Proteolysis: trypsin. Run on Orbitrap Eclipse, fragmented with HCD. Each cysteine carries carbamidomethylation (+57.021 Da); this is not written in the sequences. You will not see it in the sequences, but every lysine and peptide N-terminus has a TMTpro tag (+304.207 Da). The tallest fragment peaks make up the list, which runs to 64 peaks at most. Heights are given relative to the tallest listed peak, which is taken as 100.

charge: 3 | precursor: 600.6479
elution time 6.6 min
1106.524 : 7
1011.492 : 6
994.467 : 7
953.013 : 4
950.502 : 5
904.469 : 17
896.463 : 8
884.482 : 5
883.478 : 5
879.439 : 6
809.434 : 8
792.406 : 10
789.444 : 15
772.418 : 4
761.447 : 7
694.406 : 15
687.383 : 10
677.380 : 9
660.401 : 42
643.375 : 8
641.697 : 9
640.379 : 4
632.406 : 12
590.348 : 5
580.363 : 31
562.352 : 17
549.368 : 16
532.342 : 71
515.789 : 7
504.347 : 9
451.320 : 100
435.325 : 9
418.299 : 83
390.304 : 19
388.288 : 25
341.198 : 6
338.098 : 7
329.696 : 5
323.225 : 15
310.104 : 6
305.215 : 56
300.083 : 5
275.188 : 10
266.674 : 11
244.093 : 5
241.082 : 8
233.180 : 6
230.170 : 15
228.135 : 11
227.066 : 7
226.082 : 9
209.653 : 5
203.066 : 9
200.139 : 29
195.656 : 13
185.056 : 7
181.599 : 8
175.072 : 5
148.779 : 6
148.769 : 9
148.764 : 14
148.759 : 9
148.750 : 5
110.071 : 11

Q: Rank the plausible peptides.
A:
  LNQEDSDNEK | 0.99

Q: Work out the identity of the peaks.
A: 451.320 (y1), 580.363 (y2), 694.406 (y3), 809.434 (y4), 896.463 (y5), 1011.492 (y6), 418.299 (b1), 532.342 (b2), 660.401 (b3), 789.444 (b4), 904.469 (b5), 1106.524 (b7), 562.352 (y2-H2O), 677.380 (y3-NH3), 792.406 (y4-NH3), 879.439 (y5-NH3), 994.467 (y6-NH3), 643.375 (b3-NH3), 772.418 (b4-NH3), 390.304 (a1), 504.347 (a2), 632.406 (a3), 761.447 (a4), 175.072 (internal-DS-CO), 185.056 (internal-DS-H2O), 203.066 (internal-DS), 226.082 (internal-NE-H2O), 244.093 (internal-NE), 305.215 (intact tag)

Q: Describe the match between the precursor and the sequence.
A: Using the theoretical m/z of 600.6471, one obtains an error of +1.4 ppm.